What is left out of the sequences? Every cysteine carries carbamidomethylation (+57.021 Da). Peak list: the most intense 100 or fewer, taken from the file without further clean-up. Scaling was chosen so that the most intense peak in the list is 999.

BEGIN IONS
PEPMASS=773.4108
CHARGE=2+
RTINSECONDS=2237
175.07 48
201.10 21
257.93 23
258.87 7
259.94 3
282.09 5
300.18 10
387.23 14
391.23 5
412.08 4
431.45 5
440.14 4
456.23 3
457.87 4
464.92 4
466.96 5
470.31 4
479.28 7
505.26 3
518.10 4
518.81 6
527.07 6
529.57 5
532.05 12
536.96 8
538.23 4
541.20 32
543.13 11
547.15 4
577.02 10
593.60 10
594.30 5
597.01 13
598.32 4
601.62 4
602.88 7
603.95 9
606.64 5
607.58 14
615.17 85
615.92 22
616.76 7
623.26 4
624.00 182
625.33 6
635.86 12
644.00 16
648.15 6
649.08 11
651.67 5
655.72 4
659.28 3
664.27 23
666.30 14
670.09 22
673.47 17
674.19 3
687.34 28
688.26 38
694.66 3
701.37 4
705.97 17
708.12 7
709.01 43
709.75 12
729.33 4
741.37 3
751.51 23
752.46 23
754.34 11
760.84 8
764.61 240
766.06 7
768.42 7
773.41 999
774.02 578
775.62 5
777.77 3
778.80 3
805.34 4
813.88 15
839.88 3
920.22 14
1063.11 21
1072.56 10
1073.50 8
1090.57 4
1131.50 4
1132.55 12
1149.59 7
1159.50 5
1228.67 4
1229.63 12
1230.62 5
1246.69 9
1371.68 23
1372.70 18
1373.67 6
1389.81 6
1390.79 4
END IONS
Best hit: EAVPPGNIPQRPDR [near certain, 99%]
Modified residues: none
Formula: C66H108N22O21
Monoisotopic mass: 1544.8059 Da
Cleavages seen: 8 of 13
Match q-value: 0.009
Protein: Leucine-rich repeat-containing protein 7 (LRRC7, Q96NW7)
Position in protein: 744-757
Precursor neutral mass: 1544.807 Da
Residues whose order the peaks leave open: P5-I8, P9-Q10, P12-D13
Ion assignments:
y1	175.07
b2	201.10
b3-18	282.09
b3	300.18
y3	387.23
y4	543.13
y11-18^2 or y11-17^2	615.17
y11^2	624.00
b7-17	648.15
y12-18^2	664.27
y12^2	673.47
y13^2	709.01
y6-17	751.51
parent-18^2	764.61
y6	768.42
y10-17	1132.55
y10	1149.59
b11	1159.50
y11-17	1229.63
y11-17 13C	1230.62
y11	1246.69
b13	1371.68
b13 13C	1372.70

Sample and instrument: The sample under study is from Homo sapiens. Proteins were proteolysed with trypsin. Instrument: Orbitrap Fusion (fragmentation by HCD). Fragments were measured at unit resolution, so match them within 0.5 m/z.